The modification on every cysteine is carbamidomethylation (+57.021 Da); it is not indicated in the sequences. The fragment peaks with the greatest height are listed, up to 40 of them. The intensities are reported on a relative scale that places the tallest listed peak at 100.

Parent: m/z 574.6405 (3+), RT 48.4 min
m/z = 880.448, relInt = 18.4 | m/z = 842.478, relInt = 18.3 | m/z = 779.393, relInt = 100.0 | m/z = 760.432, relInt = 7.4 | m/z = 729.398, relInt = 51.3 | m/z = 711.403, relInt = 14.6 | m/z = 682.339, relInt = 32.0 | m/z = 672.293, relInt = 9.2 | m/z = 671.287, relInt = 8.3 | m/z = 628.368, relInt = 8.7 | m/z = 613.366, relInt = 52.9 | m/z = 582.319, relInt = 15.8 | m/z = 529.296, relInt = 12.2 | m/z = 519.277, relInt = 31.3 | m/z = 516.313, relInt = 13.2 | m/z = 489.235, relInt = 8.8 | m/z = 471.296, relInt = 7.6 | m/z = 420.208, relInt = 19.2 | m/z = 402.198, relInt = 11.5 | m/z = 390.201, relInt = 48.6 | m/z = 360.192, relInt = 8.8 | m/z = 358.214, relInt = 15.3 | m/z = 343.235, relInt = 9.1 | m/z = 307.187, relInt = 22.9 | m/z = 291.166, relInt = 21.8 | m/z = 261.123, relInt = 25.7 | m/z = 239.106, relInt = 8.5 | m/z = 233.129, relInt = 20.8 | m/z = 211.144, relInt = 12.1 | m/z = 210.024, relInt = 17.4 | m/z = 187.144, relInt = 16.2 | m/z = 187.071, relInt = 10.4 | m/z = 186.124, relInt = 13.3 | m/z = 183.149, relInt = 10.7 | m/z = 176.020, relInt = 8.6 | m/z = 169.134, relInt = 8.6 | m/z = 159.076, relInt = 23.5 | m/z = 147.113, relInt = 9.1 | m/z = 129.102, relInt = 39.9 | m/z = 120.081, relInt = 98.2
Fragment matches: {"147.11": "y1", "291.17": "y3", "420.21": "y4", "519.28": "y5", "682.34": "y6", "779.39": "y7", "390.20": "y7++", "880.45": "y8", "187.07": "b2", "582.32": "b6", "729.40": "b7", "842.48": "b8", "129.10": "y1-H2O", "186.12": "y2-H2O", "402.20": "y4-H2O", "159.08": "a2", "183.15": "PL-CO internal", "211.14": "PL internal", "233.13": "PY-CO internal", "261.12": "PY internal", "358.21": "PLF internal", "360.19": "PYV internal", "471.30": "PLFL internal", "489.24": "PYVE internal", "120.08": "Imm-F"}
Proposed sequence: DAGKPLFLTPYVESGK
Estimated confidence: very high
Molecular formula: C80H124N18O24 | Monoisotopic mass: 1720.9036 Da | Bonds covered: 10 of 15 | Precursor neutral mass: 1720.900 Da | Termini: one end was not made by the enzyme | Order taken from the database: D1-A2, G3-L6, S14-G15

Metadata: Proteolysis: trypsin. Peptides were fragmented with HCD and the spectra were recorded on Q Exactive.